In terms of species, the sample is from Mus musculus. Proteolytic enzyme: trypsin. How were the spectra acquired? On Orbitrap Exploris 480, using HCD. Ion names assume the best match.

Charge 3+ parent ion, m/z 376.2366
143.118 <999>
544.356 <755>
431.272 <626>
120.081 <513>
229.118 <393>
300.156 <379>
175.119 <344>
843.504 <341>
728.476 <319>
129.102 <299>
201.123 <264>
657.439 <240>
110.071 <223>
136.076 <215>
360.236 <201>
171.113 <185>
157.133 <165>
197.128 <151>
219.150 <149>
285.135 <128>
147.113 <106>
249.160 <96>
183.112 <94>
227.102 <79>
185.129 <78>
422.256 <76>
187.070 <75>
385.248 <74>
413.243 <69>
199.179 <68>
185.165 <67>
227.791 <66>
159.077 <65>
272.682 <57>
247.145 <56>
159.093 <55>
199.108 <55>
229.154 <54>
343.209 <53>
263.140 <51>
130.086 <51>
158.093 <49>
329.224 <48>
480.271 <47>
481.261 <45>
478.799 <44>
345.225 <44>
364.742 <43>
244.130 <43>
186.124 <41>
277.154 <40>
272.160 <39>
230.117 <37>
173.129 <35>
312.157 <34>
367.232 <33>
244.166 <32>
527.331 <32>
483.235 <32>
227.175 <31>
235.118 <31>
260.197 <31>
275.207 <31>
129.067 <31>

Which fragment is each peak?
175.119 y1 +R, 360.236 y3 +GK, 431.272 y4 +A, 544.356 y5 +L, 272.682 y5(2+), 657.439 y6 +L, 329.224 y6(2+), 728.476 y7 +A, 364.742 y7(2+), 843.504 y8 +D, 422.256 y8(2+), 478.799 y9(2+) +L, 171.113 b2 +AV, 158.093 y1-NH3, 343.209 y3-NH3, 527.331 y5-NH3, 143.118 a2, 129.067 int. AG, 157.133 int. AL-CO, 159.077 int. DA-CO, 185.129 int. AL, 186.124 int. GK, 187.070 int. DA, 199.179 int. LL-CO, 201.123 int. LD-CO, 227.175 int. LL, 229.118 int. LD, 300.156 int. LDA, 413.243 int. LDAL

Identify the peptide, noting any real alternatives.
1. AVLDALLAGKR (firm, 99%)